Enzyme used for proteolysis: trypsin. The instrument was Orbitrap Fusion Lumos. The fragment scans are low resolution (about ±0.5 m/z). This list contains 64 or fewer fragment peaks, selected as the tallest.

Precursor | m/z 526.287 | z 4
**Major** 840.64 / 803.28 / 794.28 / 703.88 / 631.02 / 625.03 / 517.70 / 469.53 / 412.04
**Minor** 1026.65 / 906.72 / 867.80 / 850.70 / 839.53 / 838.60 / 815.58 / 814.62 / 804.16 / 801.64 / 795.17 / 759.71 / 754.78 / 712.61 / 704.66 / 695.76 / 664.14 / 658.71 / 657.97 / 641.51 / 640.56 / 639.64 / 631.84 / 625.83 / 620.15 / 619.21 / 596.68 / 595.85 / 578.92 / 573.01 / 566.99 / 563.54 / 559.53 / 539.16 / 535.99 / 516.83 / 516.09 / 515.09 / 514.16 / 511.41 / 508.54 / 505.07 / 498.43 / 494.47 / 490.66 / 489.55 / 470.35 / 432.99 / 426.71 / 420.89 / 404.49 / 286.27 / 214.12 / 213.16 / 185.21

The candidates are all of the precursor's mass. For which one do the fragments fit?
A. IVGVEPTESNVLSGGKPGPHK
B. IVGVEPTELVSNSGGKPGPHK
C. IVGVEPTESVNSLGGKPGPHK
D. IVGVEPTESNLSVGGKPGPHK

A fits best.

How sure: 99%
Fragment annotation:
mz,ion
213.16,b2
489.55,y10^2
498.43,b5
578.92,y17^3
595.85,y12^2
625.03,y19-H2O^3 or y19-NH3^3
631.02,y19^3
639.64,y13^2
703.88,y14^2
794.28,y16-H2O^2 or y16-NH3^2
803.28,y16^2
1026.65,b10